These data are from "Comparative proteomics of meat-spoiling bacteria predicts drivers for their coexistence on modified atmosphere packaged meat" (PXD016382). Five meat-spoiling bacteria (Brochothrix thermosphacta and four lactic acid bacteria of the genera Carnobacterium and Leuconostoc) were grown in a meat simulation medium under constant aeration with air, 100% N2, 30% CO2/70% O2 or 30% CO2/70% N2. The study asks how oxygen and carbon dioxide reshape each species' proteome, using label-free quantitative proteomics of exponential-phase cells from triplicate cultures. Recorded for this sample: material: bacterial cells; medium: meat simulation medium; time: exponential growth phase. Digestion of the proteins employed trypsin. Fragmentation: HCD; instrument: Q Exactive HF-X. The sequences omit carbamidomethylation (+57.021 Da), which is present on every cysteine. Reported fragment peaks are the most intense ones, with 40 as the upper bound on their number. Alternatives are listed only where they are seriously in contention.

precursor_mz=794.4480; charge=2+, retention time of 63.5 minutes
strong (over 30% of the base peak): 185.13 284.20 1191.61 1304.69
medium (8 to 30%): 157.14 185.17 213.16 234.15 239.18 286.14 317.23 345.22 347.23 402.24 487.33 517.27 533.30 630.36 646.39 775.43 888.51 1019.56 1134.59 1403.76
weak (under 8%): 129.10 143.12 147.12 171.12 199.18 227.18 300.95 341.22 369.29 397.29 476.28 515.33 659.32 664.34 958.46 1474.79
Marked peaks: 129.10 -> y(1)-18; 143.12 -> internal AV-28; 147.12 -> y(1); 157.14 -> a(2); 171.12 -> internal AV; 185.13 -> b(2); 185.17 -> internal VL-28; 213.16 -> internal VL; 234.15 -> y(2); 284.20 -> b(3); 286.14 -> internal LGD; 341.22 -> internal AVLG; 347.23 -> y(3); 369.29 -> a(4); 397.29 -> b(4); 476.28 -> y(4); 533.30 -> y(5); 646.39 -> y(6); 775.43 -> y(7); 888.51 -> y(8); 1019.56 -> y(9); 1134.59 -> y(10); 1191.61 -> y(11); 1304.69 -> y(12); 1403.76 -> y(13); 1474.79 -> y(14)
Call: IAVLGDMLELGELSK
Match probability: 99%
Theoretical neutral mass: 1586.8589 Da; Mass error: +14.2 ppm; Share of listed intensity explained: 78%; From protein: UDP-N-acetylmuramoyl-tripeptide--D-alanyl-D-alanine ligase (murF, A0A7Z8G501); Organism: Carnobacterium divergens; Neutral mass: 1586.881 Da